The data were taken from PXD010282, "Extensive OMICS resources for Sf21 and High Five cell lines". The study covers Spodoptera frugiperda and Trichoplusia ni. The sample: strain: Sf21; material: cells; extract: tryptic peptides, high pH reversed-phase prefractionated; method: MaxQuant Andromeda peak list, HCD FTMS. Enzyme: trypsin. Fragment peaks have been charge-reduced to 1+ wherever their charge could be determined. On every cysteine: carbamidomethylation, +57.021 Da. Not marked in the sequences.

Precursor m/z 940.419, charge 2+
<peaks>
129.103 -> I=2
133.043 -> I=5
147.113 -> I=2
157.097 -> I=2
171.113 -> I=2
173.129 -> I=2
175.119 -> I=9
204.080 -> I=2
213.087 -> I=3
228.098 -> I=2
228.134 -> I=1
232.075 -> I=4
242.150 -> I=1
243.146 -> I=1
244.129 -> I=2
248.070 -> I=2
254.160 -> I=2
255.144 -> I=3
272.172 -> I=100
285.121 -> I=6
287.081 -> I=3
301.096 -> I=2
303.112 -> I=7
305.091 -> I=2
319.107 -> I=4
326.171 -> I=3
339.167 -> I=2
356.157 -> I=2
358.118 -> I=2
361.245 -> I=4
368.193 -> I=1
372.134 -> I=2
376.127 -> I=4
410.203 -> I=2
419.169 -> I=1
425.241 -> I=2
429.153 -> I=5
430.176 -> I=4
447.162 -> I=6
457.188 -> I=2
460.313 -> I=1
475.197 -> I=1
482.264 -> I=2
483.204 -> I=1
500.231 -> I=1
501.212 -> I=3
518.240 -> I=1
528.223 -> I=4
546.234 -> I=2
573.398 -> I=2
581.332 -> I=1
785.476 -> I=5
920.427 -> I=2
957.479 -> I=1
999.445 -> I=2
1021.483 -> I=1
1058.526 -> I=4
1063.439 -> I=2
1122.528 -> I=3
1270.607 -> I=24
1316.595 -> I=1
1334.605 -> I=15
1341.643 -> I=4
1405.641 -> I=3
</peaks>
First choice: VGSCAAPDTTSLM[Oxidation]WDPR
Match confidence: firm, 99%
Mods: oxidation on M13
Elemental formula: C78H122N22O28S2
Monoisotopic mass: 1878.8240 Da
Bond coverage: 9 of 16
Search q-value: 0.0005
Order taken from the database: V1-G2, C4-A5, P7-D8, S11-D15
Interpreted peaks: 175.119 -> y1, 272.172 -> y2, 920.427 -> y7, 1021.483 -> y8, 1122.528 -> y9, 1334.605 -> y11, 1405.641 -> y12, 157.097 -> b2, 244.129 -> b3, 475.197 -> b5, 546.234 -> b6, 254.160 -> y2-H2O, 255.144 -> y2-NH3, 957.479 -> y8-CH4SO, 1058.526 -> y9-CH4SO, 1270.607 -> y11-CH4SO, 1316.595 -> y11-H2O, 1341.643 -> y12-CH4SO, 457.188 -> b5-H2O, 528.223 -> b6-H2O, 129.103 -> a2, 518.240 -> a6, 204.080 -> int. CA-CO, 213.087 -> int. PD, 232.075 -> int. CA, 248.070 -> int. SC, 287.081 -> int. GSC-H2O, 301.096 -> int. SCA-H2O, 303.112 -> int. CAA, 305.091 -> int. GSC, 319.107 -> int. SCA, 376.127 -> int. GSCA, 133.043 -> Imm-C(cam)